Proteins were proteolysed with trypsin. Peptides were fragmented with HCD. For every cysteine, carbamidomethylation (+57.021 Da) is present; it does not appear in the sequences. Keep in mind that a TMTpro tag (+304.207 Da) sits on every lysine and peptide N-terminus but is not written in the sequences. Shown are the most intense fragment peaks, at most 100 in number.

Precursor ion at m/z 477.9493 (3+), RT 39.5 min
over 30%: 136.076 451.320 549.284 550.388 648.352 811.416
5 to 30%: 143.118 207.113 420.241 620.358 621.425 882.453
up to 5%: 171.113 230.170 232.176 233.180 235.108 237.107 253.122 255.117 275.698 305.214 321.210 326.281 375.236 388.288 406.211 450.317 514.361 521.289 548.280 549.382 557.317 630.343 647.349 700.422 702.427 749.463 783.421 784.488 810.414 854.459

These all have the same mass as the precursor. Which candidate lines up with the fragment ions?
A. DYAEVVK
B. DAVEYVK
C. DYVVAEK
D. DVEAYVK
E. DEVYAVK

Answer E: DEVYAVK.

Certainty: secure
Peak labels: Y immonium = 136.08; internal AV-CO = 143.12; internal AV = 171.11; internal YA-CO = 207.11; internal YA = 235.11; y2++ = 275.70; whole tag = 305.21; b1 = 420.24; y1 = 451.32; a2 = 521.29; b2 = 549.28; y2 = 550.39; a3 = 620.36; y3 = 621.43; b3-H2O = 630.34; b3 = 648.35; a4 = 783.42; y4 = 784.49; b4 = 811.42; a5 = 854.46; b5 = 882.45